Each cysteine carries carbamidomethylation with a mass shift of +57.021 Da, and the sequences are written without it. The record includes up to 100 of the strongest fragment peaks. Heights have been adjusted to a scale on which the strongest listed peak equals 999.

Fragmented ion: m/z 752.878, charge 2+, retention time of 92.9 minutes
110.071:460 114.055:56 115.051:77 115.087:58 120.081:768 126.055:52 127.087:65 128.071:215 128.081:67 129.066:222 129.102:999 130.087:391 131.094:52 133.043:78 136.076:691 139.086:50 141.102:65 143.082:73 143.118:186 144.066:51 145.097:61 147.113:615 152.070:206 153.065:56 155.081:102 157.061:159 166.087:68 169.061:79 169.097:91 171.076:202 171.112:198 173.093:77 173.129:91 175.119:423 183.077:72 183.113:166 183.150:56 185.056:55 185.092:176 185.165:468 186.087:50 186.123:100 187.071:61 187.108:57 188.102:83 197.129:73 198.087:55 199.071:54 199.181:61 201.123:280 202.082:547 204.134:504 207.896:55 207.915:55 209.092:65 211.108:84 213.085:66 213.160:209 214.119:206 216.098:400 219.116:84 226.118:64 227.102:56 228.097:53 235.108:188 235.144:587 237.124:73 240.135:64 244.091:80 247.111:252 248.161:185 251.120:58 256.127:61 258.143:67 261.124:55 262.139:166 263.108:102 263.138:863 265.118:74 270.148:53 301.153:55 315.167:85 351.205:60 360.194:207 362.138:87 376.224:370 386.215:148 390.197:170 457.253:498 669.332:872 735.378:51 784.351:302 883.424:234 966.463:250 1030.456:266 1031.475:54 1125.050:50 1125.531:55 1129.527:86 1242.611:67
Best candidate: YVLVM[Oxidation]VDPDAPNR (confidence 99%)
Modified residues: oxidation on M5; Chemical formula: C66H105N17O21S; Bond coverage: 9 of 12; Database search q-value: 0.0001; Measured neutral mass: 1503.741 Da; Order not shown by the fragments: Y1-V2, P8-D9, P11-N12
Ion assignments: 669.332 -> y(6); 263.138 -> b(2); 136.076 -> immonium Y; 235.144 -> a(2); 457.253 -> y(4); 175.119 -> y(1); 376.224 -> b(3); 784.351 -> y(7); 1030.456 -> y(9); 966.463 -> y(9)-CH4SO; 883.424 -> y(8); 360.194 -> internal-LVM[Oxidation]; 386.215 -> y(3); 362.138 -> internal-M[Oxidation]VD; 1129.527 -> y(10); 1242.611 -> y(11)

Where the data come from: organism=Taeniopygia guttata. Recorded for this sample: run type: fraction series; extract: RIPA buffer protein extract, SDS-PAGE in-gel tryptic digest. Proteins were digested with trypsin. Spectra were recorded on Q Exactive using HCD fragmentation.